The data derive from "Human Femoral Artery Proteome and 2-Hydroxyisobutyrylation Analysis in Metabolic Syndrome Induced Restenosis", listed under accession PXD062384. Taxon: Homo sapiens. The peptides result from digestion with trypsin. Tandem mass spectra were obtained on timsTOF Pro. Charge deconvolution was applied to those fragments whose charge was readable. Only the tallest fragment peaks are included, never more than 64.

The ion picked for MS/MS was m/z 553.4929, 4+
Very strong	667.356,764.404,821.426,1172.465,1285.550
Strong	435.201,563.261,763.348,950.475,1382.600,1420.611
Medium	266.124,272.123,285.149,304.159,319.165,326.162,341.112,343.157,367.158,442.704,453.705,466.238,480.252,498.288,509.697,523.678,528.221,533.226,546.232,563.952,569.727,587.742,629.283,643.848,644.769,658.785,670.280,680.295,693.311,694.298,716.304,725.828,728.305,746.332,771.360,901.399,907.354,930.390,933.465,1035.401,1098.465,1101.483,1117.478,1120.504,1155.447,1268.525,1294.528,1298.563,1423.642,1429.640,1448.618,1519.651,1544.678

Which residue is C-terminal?
R = arginine.

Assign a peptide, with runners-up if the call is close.
#1 HQHMHDRDDLYAEQMER, 0.99

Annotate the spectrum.
y2 +ER at 304.159, y3 +M at 435.201, y4 +Q at 563.261, y6 +AE at 763.348, b2 +HQ at 266.124, b9 at 1172.465, b10 +L at 1285.550, b11 +Y at 1448.618, b12 +A at 1519.651, y4-NH3 at 546.232, b9-NH3 at 1155.447, b10-NH3 at 1268.525, b11-NH3^2 at 716.304, a11 at 1420.611